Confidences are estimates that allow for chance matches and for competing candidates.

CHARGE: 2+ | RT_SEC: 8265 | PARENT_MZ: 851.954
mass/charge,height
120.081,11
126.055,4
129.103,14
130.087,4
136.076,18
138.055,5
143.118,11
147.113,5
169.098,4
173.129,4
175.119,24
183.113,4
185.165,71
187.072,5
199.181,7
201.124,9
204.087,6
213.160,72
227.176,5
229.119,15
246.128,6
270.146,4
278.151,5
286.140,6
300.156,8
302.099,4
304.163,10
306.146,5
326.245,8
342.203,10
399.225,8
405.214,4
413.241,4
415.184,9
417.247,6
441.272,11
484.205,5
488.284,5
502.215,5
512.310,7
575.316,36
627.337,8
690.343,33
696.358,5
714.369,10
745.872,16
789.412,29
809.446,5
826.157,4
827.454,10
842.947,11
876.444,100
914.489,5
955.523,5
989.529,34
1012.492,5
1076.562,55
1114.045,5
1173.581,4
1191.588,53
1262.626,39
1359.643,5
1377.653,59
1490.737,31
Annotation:
mz,ion
175.119,y1+
304.163,y2+
417.247,y3+
488.284,y4+
575.316,y5+
690.343,y6+
789.412,y7+
876.444,y8+
989.529,y9+
1076.562,y10+
1191.588,y11+
1262.626,y12+
1377.653,y13+
1490.737,y14+
745.872,y14++
213.160,b2+
326.245,b3+
441.272,b4+
512.310,b5+
627.337,b6+
714.369,b7+
827.454,b8+
914.489,b9+
1173.581,y11-H2O+
1359.643,y13-H2O+
696.358,b7-H2O+
809.446,b8-H2O+
185.165,a2+
842.947,prec-H2O++
173.129,int(SL-CO)
183.113,int(SL-H2O)
187.072,int(DA)
199.181,int(LL-CO)
201.124,int(SL)
227.176,int(LL)
229.119,int(LD)
300.156,int(LDA)
302.099,int(DAD)
342.203,int(LLD)
413.241,int(LLDA)
415.184,int(LDAD)
Putative peptide: VLLDADSLSVDSAIER 0.99
Mods: none; Monoisotopic mass: 1701.8785 Da; Explained intensity: 85%; Bond coverage: 14 of 15; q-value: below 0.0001; Residues the ladder does not order: V1-L2

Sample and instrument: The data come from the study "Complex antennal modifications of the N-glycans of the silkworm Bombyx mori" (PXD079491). The sample derives from Bombyx mori. Silkworm proteins, HILIC-enriched and trypsin-digested in solution (or gel bands in-gel digested), run on an Ultimate 3000 nano-HPLC with PepMap precolumn and a Q Exactive HF by LC-MS/MS. The sample: extract: HILIC glycopeptide enrichment, trypsin in-solution digest. Digestion of the proteins employed trypsin. Precursors were fragmented using HCD; instrument: Q Exactive HF.